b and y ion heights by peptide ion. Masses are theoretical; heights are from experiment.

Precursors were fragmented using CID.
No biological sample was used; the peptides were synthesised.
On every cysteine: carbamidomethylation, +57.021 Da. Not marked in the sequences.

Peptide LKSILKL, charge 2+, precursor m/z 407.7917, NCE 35
{132.102, 11} [y1] {242.186, 31} [b2] {260.197, 10} [y2] {329.218, 3} [b3] {342.244, 51} [b6^2] {351.250, 38} [y6^2] {373.281, 8} [y3] {442.302, 5} [b4] {486.365, 6} [y4] {555.386, 19} [b5]
{573.397, 100} [y5] {683.481, 33} [b6] {701.492, 12} [y6]

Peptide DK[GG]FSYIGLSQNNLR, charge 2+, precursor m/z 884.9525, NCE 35
{288.203, 1} [y2] {358.172, 5} [b2] {402.246, 3} [y3] {505.241, 13} [b3] {516.289, 8} [y4] {592.273, 5} [b4] {627.312, 2} [b10^2] {644.347, 12} [y5] {731.379, 54} [y6] {755.336, 17} [b5]
{827.439, 8} [y13^2] {844.464, 13} [y7] {868.420, 41} [b6] {901.485, 100} [y8] {925.441, 5} [b7] {1014.569, 39} [y9] {1038.526, 24} [b8] {1125.557, 6} [b9] {1177.632, 17} [y10] {1253.616, 4} [b10]
{1264.664, 26} [y11] {1367.659, 2} [b11] {1411.733, 21} [y12] {1481.702, 2} [b12] {1594.786, 4} [b13]

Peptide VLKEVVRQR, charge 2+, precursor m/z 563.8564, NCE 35
{175.119, 41} [y1] {213.160, 7} [b2] {285.186, 7} [b5^2] {303.178, 28} [y2] {329.211, 21} [y5^2] {341.255, 7} [b3] {393.733, 28} [y6^2] {457.780, 83} [y7^2] {459.279, 24} [y3] {470.297, 100} [b4]
{514.322, 62} [y8^2] {558.347, 14} [y4] {657.415, 45} [y5] {668.434, 14} [b6] {786.458, 17} [y6] {824.535, 24} [b7] {914.553, 7} [y7] {952.594, 48} [b8]

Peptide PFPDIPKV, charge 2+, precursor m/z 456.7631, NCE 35
{245.128, 36} [b2] {246.181, 7} [y2] {334.703, 10} [y6^2] {343.234, 9} [y3] {398.224, 2} [b7^2] {408.237, 3} [y7^2] {570.292, 6} [b5] {571.345, 3} [y5] {667.345, 4} [b6] {668.398, 100} [y6]
{815.466, 2} [y7]